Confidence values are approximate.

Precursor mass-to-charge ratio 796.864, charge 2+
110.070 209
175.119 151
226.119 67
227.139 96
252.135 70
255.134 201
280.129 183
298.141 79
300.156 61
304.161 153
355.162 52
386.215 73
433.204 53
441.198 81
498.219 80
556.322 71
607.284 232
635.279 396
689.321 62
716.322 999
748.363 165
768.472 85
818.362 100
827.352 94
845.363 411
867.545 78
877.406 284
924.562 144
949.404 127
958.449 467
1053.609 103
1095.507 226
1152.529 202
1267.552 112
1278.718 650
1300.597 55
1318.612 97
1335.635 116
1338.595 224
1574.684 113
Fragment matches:
y1 +R 175.119
y2 +E 304.161
y3 +E 433.204
y6 +PGE 716.322
y7 +E 845.363
y8 +L 958.449
y9 +H 1095.507
y10 +G 1152.529
y11 +D 1267.552
y12 +A 1338.595
b2 +[Delta:H(2)C(2)]-ID 255.134
b4 +AD 441.198
b5 +G 498.219
b6 +H 635.279
b7 +L 748.363
b8 +E 877.406
y7-H2O 827.352
a2 227.139
a6 607.284
imm H 110.070
Assignment: [Delta:H(2)C(2)]-IDADGHLEPGEEER [highly likely, 90%]
Mods: an acetaldehyde adduct on the N-terminus
Monoisotopic mass: 1591.7114 Da
Backbone bonds with an ion: 10 of 13
Source protein: PRC-barrel domain protein (SRIMR7_11620, A0ABY3YY85)
Location: 84-97

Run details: The biological source of the sample is Streptomyces rimosus subsp. rimosus. Conditions of this sample: material: cells. Proteins were proteolysed with trypsin. Spectra from Q Exactive HF. Peaks come from MaxQuant's processed lists, in which most multiply charged fragments are given as 1+.